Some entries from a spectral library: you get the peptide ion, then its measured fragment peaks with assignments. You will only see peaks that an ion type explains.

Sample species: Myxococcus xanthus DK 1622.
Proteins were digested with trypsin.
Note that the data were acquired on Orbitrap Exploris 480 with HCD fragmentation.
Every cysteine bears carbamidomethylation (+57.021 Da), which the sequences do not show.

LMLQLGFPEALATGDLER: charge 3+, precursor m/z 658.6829
298.139(18) int. PEA
417.253(14) y3
486.277(15) b4
532.263(21) y4
577.302(25) y11-H2O²⁺
586.307(11) y11²⁺
589.297(68) y5
690.343(98) y6
761.376(100) y7
803.459(33) b7
874.472(33) y8
945.501(24) y9
1100.583(23) b10
1171.586(23) y11
Estimated probability: 0.99